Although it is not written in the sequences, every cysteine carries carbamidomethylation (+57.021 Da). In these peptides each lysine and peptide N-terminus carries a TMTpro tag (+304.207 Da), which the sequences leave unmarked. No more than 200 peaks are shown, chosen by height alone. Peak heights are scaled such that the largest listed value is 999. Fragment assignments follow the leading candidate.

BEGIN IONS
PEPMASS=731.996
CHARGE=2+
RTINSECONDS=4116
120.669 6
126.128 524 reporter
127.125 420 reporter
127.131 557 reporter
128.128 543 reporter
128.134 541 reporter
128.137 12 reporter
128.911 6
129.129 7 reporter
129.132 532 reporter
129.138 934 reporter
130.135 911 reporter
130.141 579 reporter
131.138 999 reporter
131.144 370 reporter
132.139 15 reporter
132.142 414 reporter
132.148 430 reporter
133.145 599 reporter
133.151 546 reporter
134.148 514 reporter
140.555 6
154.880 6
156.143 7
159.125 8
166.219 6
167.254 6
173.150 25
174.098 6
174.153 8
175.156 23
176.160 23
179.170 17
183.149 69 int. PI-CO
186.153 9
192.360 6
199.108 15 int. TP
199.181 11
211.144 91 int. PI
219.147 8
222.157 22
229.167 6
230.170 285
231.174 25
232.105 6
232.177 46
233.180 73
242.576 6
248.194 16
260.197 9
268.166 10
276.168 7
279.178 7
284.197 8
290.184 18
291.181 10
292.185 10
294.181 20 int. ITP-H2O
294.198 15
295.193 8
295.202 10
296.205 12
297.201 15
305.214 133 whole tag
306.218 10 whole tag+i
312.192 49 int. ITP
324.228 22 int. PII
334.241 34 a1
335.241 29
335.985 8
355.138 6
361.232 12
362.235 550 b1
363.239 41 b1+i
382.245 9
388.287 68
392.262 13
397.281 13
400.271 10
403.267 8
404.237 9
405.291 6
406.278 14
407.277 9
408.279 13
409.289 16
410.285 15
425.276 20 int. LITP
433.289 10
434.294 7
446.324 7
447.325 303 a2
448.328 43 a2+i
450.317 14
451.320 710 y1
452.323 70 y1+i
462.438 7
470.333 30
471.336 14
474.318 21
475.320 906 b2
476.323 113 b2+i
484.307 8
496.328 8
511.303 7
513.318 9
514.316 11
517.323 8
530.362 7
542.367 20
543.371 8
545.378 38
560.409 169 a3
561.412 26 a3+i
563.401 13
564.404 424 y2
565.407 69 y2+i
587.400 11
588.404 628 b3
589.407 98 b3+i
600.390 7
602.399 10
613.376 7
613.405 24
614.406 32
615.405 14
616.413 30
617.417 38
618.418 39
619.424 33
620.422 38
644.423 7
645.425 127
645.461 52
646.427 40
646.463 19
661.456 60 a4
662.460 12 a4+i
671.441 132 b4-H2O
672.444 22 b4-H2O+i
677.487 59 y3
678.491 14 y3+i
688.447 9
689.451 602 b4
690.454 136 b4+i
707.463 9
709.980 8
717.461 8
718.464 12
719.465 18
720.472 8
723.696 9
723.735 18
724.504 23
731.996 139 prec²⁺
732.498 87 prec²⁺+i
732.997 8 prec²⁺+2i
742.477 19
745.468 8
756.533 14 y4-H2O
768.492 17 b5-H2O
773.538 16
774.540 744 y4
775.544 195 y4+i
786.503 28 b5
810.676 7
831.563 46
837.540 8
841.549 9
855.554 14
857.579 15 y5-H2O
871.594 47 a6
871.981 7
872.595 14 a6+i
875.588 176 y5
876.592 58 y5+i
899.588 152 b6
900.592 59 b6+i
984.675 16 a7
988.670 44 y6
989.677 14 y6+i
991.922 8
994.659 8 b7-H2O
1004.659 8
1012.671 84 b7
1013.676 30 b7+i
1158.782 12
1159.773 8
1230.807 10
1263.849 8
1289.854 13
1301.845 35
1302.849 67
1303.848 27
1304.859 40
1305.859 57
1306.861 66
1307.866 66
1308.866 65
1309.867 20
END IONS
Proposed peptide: GLITPIIK (99%)
Chemical formula: C57[13C]14H125N11[15N]4O16; Calculated mass: 1461.9780 Da; Bond coverage: 7 of 7; Measured neutral mass: 1461.977 Da

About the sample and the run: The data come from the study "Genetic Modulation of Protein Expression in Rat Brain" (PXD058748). Organism(s): Rattus norvegicus. The sample: material: whole brain. Proteolytic enzyme: trypsin. Run on Orbitrap Fusion, fragmented with HCD.